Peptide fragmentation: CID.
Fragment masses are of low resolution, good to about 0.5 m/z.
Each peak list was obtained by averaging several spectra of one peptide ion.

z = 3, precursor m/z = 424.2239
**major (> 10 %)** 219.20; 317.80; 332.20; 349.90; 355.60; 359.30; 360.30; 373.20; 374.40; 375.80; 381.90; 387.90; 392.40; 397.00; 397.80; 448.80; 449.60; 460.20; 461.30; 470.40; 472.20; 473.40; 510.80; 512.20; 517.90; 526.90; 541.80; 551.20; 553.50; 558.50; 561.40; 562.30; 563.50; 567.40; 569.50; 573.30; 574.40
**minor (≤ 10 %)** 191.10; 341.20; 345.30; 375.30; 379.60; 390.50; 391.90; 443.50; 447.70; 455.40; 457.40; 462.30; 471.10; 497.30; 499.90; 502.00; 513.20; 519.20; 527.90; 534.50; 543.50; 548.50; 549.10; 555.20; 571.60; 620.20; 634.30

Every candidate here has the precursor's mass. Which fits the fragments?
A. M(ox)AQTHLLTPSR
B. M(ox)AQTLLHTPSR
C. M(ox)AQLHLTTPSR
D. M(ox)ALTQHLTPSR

D; M(ox)ALTQHLTPSR. Looking at matched b and y ions, we get 10 for A, 10 for B, 9 for C and 12 for D.

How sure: firm, 99%
Interpreted peaks: y9 2+ 526.90, y8 2+ 470.40, y10 2+ 562.30, y4 460.20, y3 359.30, b5 561.40, b6 2+ 349.90, b2 219.20, b3 332.20, b10 2+ 549.10